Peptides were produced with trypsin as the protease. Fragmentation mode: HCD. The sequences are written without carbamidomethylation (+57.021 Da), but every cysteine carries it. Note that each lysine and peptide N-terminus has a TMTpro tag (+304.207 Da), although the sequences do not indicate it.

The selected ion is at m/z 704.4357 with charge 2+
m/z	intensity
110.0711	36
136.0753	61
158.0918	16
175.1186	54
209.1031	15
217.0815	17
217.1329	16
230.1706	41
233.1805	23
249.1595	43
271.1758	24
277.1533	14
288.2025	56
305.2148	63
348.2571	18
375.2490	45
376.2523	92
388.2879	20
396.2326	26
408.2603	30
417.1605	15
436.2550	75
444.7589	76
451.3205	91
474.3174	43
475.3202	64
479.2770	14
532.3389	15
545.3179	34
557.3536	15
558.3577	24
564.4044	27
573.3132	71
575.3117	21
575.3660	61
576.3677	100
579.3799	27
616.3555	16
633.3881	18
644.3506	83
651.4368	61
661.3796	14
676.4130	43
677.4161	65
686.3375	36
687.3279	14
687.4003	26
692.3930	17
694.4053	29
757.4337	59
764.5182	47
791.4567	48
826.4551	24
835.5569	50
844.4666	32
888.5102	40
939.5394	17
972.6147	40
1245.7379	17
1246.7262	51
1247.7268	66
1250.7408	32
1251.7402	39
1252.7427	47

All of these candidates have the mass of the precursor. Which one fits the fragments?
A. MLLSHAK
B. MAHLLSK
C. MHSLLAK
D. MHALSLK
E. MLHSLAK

The answer is D, MHALSLK.

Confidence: near certain, 99%
Peaks accounted for: 110.07 is imm. H, 305.21 is intact tag, 408.26 is a1, 436.26 is b1, 451.32 is y1, 479.28 is b6++, 545.32 is a2, 564.40 is y2, 573.31 is b2, 616.36 is a3, 644.35 is b3, 651.44 is y3, 757.43 is b4, 764.52 is y4, 826.46 is b5-H2O, 835.56 is y5, 844.47 is b5, 939.54 is b6-H2O, 972.61 is y6